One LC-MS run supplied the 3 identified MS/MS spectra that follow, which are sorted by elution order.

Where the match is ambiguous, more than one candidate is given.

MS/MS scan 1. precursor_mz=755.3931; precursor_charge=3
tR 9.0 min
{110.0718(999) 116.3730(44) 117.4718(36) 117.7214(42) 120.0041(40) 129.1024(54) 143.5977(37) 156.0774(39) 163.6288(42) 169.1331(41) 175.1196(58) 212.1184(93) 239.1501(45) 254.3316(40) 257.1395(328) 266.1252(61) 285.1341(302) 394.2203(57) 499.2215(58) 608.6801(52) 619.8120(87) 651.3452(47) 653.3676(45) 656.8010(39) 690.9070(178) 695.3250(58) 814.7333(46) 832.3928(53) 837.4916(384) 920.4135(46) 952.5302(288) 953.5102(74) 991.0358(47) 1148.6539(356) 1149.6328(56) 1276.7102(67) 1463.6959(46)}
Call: HFVDSHHQKPVN(deam)AIIEHVR
Chance of being right: 90%
Lower-ranked matches: none found
Formula: C101H154N32O28
Mass error: -1.6 ppm
Species: Homo sapiens
Interpreted peaks: 175.1196 = y1 | 653.3676 = y5 | 837.4916 = y7 | 952.5302 = y8 | 1148.6539 = y10 | 285.1341 = b2 | 499.2215 = b4 | 394.2203 = y3-NH3 | 257.1395 = a2 | 266.1252 = int. HQ | 110.0718 = H immonium

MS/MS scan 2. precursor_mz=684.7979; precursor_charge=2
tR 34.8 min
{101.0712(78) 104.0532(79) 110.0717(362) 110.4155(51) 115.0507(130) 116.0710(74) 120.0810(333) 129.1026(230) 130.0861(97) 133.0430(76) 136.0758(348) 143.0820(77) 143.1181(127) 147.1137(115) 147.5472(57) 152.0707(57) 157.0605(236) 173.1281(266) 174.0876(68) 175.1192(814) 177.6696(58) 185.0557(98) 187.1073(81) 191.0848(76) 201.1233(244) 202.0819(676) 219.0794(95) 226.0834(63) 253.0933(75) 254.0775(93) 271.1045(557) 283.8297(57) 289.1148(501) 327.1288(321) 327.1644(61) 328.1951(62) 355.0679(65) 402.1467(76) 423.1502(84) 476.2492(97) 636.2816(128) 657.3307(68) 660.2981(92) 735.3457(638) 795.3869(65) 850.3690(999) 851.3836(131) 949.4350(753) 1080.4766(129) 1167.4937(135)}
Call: SNSMVDVC(cam)SVDR
Chance of being right: 99%
Lower-ranked matches: none found
Formula: C52H89N17O22S2
Mass error: +0.2 ppm
Species: Homo sapiens
Interpreted peaks: 175.1192 = y1 | 476.2492 = y4 | 636.2816 = y5 | 735.3457 = y6 | 850.3690 = y7 | 949.4350 = y8 | 1080.4766 = y9 | 1167.4937 = y10 | 202.0819 = b2 | 289.1148 = b3 | 185.0557 = b2-NH3 | 271.1045 = b3-H2O | 402.1467 = b4-H2O | 174.0876 = a2 | 187.1073 = int. SV | 191.0848 = int. SM-CO | 219.0794 = int. SM | 104.0532 = M immonium | 133.0430 = C(cam) immonium

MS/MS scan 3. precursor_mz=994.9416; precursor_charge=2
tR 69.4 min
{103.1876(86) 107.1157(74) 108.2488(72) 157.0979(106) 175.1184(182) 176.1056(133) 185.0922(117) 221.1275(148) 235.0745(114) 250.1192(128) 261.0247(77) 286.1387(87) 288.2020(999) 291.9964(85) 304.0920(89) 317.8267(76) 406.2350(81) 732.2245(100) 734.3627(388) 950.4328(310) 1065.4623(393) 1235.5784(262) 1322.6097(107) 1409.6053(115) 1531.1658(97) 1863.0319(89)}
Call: FTPSM(ox)SSGLDTDTETDLR
Chance of being right: 90%
Lower-ranked matches: none found
Formula: C81H129N21O35S
Mass error: +0.3 ppm
Species: Homo sapiens
Interpreted peaks: 175.1184 = y1 | 288.2020 = y2 | 734.3627 = y6 | 950.4328 = y8 | 1065.4623 = y9 | 1235.5784 = y11 | 1322.6097 = y12 | 221.1275 = a2 | 157.0979 = int. PS-CO | 185.0922 = int. PS | 235.0745 = int. SM(ox) | 286.1387 = int. TPS

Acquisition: The sample comes from Homo sapiens. Proteome profiling of primary human endothelial cells and fibroblasts stimulated with interleukin 1-beta, fractionated into secreted, cytoplasmic and nuclear proteins, to define cell type-specific inflammatory signatures. This dataset holds only the nuclear protein fraction of untreated (control) human umbilical vein endothelial cells. Sample details: strain: primary human umbilical vein endothelial cells (HUVEC); material: cells; extract: nuclear protein fraction; treatment: untreated control; method: Q Exactive, data-dependent label-free. Enzymatic digestion was performed using trypsin. Fragmented by HCD.